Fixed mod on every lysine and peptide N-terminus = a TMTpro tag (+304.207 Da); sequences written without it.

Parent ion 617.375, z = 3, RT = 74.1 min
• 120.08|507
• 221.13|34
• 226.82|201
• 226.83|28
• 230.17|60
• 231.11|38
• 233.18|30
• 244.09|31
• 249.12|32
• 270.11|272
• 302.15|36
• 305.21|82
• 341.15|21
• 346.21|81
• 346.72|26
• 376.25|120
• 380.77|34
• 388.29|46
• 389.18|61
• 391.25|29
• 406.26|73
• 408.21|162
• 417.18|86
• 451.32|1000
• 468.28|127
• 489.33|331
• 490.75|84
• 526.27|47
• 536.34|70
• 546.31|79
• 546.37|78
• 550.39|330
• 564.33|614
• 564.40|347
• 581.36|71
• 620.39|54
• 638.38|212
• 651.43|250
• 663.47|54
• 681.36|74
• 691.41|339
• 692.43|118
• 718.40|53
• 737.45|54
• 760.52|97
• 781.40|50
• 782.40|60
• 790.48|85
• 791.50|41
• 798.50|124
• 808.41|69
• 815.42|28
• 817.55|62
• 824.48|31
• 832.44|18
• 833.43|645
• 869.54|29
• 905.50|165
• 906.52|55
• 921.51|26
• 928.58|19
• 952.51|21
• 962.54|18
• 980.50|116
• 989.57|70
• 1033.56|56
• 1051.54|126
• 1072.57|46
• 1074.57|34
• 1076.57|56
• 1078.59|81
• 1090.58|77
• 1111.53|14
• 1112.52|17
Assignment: AIW[Oxidation]VDQGPVLK
Conf.: fairly high, 90%
Molecular formula: C74[13C]14H142N16[15N]4O22 | Share of listed intensity explained: 34% | Bond coverage: 10 of 10 | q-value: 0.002 | Species: Bdellovibrio bacteriovorus | Measured neutral mass: 1849.103 Da | Order not fixed by the main ion series: none
Peaks accounted for:
* 451.32 = y1
* 564.40 = y2
* 663.47 = y3
* 760.52 = y4
* 380.77 = y4 2+
* 817.55 = y5
* 376.25 = b1
* 489.33 = b2
* 691.41 = b3
* 790.48 = b4
* 905.50 = b5
* 1033.56 = b6
* 1090.58 = b7
* 928.58 = y6-NH3
* 1072.57 = b7-H2O
* 417.18 = internal W[Oxidation]VD
* 305.21 = intact tag

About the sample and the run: Digestion enzyme: trypsin. Spectrometer: Orbitrap Fusion Lumos.